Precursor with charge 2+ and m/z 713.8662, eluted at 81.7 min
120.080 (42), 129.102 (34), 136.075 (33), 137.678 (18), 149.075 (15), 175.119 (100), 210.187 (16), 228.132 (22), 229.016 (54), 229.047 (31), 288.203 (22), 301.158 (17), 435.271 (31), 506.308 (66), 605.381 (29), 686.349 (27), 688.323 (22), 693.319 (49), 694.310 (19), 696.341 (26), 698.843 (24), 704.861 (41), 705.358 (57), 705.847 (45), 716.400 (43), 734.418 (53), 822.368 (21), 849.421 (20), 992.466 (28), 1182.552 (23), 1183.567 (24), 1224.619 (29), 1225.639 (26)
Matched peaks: imm F = 120.080 | y1+ = 175.119 | b2+ = 228.132 | y2+ = 288.203 | y3+ = 435.271 | y4+ = 506.308 | y5+ = 605.381 | b6+ = 693.319 | precursor-H2O++ = 704.861 | precursor-NH3++ = 705.358 | y6+ = 734.418 | b7+ = 822.368 | b9+ = 992.466
Call: VQSLQDEVAFLR and a sodium ion in place of a proton (+21.982 Da), position not fixed by the fragments (prob. 90%)
From protein: Neurofilament medium polypeptide (NEFM, P07197)
Residues: 224-235
Measured neutral mass: 1425.718 Da

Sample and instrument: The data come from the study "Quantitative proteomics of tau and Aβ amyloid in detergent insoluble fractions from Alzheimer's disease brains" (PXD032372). The sample under study is from Homo sapiens. Conditions of this sample: material: frontal cortex; clinical group: Alzheimer's disease. The peptides come from proteins digested with trypsin. How were the spectra acquired? On Orbitrap Eclipse, using HCD.